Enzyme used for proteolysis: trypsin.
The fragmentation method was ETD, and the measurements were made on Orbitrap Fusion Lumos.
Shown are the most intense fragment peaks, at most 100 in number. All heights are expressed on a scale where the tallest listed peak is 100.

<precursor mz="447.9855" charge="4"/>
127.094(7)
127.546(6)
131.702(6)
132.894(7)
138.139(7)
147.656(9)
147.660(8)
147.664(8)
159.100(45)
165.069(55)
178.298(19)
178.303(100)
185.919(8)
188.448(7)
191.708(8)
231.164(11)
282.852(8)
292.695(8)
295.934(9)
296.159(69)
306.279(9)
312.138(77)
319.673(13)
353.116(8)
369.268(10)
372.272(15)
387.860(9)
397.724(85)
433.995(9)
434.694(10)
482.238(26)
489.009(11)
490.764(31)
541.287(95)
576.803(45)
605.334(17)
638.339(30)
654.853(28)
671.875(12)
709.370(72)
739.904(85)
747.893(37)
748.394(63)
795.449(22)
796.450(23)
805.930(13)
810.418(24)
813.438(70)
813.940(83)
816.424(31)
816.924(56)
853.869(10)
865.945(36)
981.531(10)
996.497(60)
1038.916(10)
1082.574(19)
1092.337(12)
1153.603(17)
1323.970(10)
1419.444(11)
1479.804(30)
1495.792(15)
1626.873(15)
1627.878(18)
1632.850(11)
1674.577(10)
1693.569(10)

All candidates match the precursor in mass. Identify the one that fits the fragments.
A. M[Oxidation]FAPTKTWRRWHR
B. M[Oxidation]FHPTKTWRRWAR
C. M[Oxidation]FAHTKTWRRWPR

A

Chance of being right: 0.99
Identified fragments: 159.10 z1, 165.07 c1, 296.16 z2, 312.14 c2, 319.67 z4++, 397.72 z5++, 482.24 z3, 490.76 z6++, 541.29 z7++, 576.80 c9++, 605.33 z8++, 638.34 z4, 654.85 c10++, 709.37 c6, 739.90 z11++, 747.89 c11++, 748.39 c11++ isotope, 795.45 z5+H, 810.42 c7, 813.44 z12++, 813.94 z12++ isotope, 816.42 c12++, 816.92 c12++ isotope, 981.53 z6+H, 996.50 c8, 1082.57 z7+H, 1479.80 z11+H, 1626.87 z12+H, 1627.88 z12+H isotope